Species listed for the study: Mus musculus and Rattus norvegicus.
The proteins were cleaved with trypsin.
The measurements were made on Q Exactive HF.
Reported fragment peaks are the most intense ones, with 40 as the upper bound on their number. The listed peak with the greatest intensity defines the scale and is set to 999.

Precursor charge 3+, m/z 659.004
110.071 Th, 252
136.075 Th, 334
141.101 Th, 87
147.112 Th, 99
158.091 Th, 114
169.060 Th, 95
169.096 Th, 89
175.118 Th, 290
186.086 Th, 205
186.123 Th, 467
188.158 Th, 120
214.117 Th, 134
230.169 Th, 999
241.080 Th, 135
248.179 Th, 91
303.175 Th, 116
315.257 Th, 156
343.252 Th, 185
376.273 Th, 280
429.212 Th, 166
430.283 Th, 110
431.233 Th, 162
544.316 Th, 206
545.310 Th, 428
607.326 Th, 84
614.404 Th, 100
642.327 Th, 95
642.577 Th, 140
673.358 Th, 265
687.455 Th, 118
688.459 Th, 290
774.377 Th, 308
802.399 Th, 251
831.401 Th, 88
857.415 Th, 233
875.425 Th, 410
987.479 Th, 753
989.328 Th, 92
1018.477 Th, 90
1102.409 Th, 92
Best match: (+229.16)-LSDDNTIGQEEIQQR, 90%
Theoretical neutral mass: 1973.9857 Da; Explained intensity: 61%; Order not shown by the fragments: D4-N5, G8-Q9
Fragment annotation:
230.17: whole tag
987.48: y8
545.31: b3
875.43: b6
774.38: b5
175.12: y1
673.36: y5
802.40: y6
857.42: b6-H2O
544.32: y4
186.09: GQ internal
343.25: b1
431.23: y3
315.26: a1
303.18: y2
158.09: y1-NH3
430.28: b2
642.33: b4-H2O